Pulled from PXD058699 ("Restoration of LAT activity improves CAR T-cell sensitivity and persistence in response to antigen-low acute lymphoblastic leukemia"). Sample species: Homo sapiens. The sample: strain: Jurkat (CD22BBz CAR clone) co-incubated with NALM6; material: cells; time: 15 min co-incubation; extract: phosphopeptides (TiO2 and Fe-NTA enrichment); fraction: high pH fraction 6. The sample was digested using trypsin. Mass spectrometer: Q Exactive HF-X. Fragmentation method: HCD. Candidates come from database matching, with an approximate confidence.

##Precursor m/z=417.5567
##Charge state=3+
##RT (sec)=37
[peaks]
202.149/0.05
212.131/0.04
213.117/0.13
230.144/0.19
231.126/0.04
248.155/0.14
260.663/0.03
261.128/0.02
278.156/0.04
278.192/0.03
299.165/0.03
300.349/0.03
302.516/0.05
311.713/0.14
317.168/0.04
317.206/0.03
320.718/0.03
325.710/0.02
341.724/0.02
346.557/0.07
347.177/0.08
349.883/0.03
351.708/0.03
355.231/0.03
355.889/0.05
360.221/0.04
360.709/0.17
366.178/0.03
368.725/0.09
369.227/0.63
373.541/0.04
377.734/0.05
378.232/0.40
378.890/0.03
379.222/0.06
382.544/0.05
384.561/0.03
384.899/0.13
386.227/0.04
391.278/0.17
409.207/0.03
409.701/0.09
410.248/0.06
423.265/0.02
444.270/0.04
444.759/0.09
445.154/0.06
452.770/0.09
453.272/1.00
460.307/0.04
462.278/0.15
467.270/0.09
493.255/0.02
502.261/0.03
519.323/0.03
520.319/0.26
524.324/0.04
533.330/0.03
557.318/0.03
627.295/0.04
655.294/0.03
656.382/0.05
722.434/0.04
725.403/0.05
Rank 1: DK[Label:2H(4)]S[Phospho]PGR[Label:13C(6)]PLER[Label:13C(6)]
Confidence: 90%
Lower-ranked matches: none close
Formula: C36[13C]12H80[2H]4N17O19P; Backbone bonds with an ion: 4 of 9; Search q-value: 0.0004; From protein: Citron Rho-interacting kinase (CIT, O14578); Organism: Homo sapiens; Neutral mass: 1249.648 Da; Residues whose order the peaks leave open: D1-K2, S3-G5, L8-R10
Assigned peaks: 453.27 is y8-98(2+); 520.32 is y4; 230.14 is b2-18; 248.16 is b2; 384.90 is precursor-98(3+); 410.25 is y7-17(2+); 656.38 is PGR[Label:13C(6)]PLE internal; 722.43 is y6-17; 231.13 is b2-17; 260.66 is y4(2+); 317.21 is PGR[Label:13C(6)] internal; 502.26 is y8(2+); 366.18 is b6(2+); 423.27 is y3; 341.72 is y5(2+); 493.26 is y8-18(2+)